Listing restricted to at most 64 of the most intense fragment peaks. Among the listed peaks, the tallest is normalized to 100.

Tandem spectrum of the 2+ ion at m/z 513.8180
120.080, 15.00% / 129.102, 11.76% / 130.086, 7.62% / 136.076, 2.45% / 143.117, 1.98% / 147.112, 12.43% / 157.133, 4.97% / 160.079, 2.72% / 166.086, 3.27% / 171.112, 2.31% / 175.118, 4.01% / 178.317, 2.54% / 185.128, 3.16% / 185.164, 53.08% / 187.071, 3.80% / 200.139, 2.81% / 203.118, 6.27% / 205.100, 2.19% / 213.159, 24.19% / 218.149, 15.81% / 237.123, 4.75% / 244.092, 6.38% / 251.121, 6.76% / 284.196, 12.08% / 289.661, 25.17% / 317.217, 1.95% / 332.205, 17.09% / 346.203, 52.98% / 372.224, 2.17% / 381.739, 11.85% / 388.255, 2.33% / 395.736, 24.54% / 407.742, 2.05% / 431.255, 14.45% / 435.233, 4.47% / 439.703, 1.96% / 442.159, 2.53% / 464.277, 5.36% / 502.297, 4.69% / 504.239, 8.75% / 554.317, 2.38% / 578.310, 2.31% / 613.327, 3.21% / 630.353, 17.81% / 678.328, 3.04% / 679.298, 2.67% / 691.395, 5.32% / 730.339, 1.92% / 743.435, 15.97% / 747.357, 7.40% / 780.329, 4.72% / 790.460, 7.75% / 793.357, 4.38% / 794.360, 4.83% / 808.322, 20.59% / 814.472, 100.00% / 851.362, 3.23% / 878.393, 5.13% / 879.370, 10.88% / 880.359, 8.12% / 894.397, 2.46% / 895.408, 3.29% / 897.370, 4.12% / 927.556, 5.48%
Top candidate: VIAIQNAGIK
Confidence: 99%
PTMs: none
Chemical formula: C46H83N13O13
Mass error: -1.8 ppm
Measured neutral mass: 1025.621 Da
Termini: one end was not made by the enzyme
Assigned peaks:
129.102  y1-H2O+
130.086  y1-NH3+
143.117  GI-CO internal
147.112  y1+
157.133  IA-CO internal
171.112  GI internal
185.128  IA internal
185.164  a2+
213.159  b2+
284.196  b3+
317.217  y3+
372.224  y7++
388.255  y4+
407.742  y8++
464.277  y9++
502.297  y5+
613.327  y6-NH3+
630.353  y6+
743.435  y7+
814.472  y8+
927.556  y9+

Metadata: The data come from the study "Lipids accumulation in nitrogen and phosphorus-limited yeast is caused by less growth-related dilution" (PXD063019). The study's record names Yarrowia lipolytica and Rhodotorula toruloides. Sample conditions: strain: IFO0880; material: cells; method: label-free data-dependent acquisition, Orbitrap Fusion Lumos. enzyme=trypsin. These are HCD spectra.